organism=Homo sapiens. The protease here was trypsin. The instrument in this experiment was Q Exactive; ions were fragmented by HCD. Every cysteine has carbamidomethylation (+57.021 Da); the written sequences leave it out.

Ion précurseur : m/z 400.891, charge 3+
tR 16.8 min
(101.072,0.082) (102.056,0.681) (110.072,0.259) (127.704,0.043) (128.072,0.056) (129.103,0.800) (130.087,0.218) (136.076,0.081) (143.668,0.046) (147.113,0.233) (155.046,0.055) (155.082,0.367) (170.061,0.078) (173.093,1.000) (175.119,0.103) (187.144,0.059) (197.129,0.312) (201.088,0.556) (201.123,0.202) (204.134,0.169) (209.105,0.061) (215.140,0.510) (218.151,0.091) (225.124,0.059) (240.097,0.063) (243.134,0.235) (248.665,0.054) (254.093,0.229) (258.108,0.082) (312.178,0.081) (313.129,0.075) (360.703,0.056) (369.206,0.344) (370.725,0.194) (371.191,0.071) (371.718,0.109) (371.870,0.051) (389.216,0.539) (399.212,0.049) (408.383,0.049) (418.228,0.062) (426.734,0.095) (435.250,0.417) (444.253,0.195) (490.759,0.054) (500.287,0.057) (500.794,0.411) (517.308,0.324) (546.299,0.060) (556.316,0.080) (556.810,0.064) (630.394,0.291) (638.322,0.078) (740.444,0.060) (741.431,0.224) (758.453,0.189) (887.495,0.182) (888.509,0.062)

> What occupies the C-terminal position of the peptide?
Lysine, K.

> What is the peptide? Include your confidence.
AELEQLKGQGK
Assignment confidence: 99%
Other candidates: nothing close

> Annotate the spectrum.
101.072  immonium Q
102.056  immonium E
129.103  y1-18
130.087  y1-17
147.113  y1
173.093  a2
201.088  b2
204.134  y2
215.140  internal-EL-28
225.124  internal-EL-18
240.097  internal-EQ-18
243.134  internal-EL
258.108  internal-EQ
371.191  internal-LEQ
389.216  y4
435.250  y8-18^2
444.253  y8^2
490.759  b9-17^2
500.287  y5-17
500.794  y9^2
517.308  y5
630.394  y6
741.431  y7-17
758.453  y7
887.495  y8

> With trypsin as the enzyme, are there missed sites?
The count is 1, after K7.

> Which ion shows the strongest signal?
The peak at m/z 173.093 belongs to a2, i.e. the first 2 residues (AE), charge 1+, minus CO.

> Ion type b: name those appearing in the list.
b2.

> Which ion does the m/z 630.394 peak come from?
The ion y6 accounts for m/z 630.394: the last 6 residues (LKGQGK), charge 1+.